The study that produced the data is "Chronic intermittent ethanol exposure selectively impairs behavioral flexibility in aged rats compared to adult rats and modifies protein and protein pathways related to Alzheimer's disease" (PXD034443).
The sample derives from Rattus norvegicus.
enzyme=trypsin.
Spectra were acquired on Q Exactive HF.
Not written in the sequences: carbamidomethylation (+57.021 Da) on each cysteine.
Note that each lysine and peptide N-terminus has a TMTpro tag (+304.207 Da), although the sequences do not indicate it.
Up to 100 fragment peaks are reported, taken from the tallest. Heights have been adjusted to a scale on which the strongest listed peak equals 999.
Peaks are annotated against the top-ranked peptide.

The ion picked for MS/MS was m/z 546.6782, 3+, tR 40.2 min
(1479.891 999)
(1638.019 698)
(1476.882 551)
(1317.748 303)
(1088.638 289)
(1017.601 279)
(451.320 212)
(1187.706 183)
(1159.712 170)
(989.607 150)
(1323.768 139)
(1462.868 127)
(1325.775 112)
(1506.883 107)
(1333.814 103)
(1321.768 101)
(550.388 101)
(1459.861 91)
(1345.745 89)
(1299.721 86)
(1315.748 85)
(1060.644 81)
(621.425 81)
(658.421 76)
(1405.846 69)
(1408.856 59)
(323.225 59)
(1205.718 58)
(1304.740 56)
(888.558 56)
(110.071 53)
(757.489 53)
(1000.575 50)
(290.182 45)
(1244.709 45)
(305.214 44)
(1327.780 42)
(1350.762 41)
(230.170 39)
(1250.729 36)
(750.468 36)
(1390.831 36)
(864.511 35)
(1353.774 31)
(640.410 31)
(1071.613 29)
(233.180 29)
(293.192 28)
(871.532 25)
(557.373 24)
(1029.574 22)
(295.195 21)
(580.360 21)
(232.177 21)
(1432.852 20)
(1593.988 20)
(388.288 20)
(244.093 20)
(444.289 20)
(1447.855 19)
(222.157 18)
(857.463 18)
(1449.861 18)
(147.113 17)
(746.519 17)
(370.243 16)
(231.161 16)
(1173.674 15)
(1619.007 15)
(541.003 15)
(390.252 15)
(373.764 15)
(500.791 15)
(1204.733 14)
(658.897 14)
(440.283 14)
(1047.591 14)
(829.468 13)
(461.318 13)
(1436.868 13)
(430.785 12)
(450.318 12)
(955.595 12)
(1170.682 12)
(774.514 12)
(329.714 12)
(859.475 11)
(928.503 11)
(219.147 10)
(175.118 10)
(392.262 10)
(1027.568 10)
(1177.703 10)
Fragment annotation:
y(1): 451.320
y(2): 550.388
y(3): 621.425
y(4): 750.468
y(5): 864.511
y(8): 1177.703
b(1): 461.318
b(1)(2+): 231.161
b(4): 774.514
b(5): 888.558
b(6): 1017.601
b(7): 1088.638
b(8): 1187.706
y(7)-NH3: 1047.591
y(8)-H2O(2+): 580.360
b(2)-NH3: 557.373
b(3)-NH3: 658.421
b(3)-NH3(2+): 329.714
b(4)-NH3: 757.489
b(5)-NH3: 871.532
b(6)-NH3: 1000.575
b(6)-NH3(2+): 500.791
b(7)-NH3: 1071.613
b(8)-NH3: 1170.682
a(4): 746.519
a(6): 989.607
a(7): 1060.644
a(8): 1159.712
precursor-NH3(3+): 541.003
precursor: 1638.019
cleaved tag: 305.214
Peptide call: RLTVNEAVK
P(correct): 99%
PTMs: only the fixed ones; Molecular formula: C60[13C]14H130N16[15N]4O20; Precursor mass error: +0.4 ppm; Neutral mass: 1637.013 Da